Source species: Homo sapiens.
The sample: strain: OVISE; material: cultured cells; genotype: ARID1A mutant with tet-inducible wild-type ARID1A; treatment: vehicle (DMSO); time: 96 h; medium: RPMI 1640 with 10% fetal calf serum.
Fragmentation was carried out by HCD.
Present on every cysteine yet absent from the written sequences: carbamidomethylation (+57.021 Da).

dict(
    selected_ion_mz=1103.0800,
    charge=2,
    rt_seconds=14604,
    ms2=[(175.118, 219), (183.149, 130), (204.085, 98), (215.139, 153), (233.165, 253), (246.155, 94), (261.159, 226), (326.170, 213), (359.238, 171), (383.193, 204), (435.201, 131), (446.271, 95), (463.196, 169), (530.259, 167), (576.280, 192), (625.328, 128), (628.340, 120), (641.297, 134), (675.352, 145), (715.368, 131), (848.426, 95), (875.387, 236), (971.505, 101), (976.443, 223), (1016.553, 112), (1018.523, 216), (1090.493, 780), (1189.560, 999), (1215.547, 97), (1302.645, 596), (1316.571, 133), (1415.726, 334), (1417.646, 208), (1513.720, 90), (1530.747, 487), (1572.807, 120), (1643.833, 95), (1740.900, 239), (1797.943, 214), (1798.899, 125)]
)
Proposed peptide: FLFGPLDLIVNTCSGPDIAR, 99%
Chemical formula: C100H157N25O29S | Calculated monoisotopic mass: 2204.1300 Da | Precursor mass error: +7.0 ppm | Share of listed intensity explained: 66% | Cleavages seen: 15 of 19 | Protein match: Epidermal growth factor receptor kinase substrate 8-like protein 2 (EPS8L2, Q9H6S3) | Organism: Homo sapiens | Neutral mass: 2204.145 Da | Order taken from the database: F1-L2, F3-G4, G15-D17
Ion assignments: [(1189.56, "y11"), (1090.49, "y10"), (1302.65, "y12"), (1530.75, "y14"), (1415.73, "y13"), (233.17, "a2"), (1740.90, "y16"), (875.39, "y8"), (261.16, "b2"), (976.44, "y9"), (175.12, "y1"), (326.17, "internal PLD"), (383.19, "internal GPLD"), (359.24, "y3"), (715.37, "y7"), (628.34, "y6"), (1643.83, "y15"), (246.16, "y2"), (1513.72, "y14-NH3")]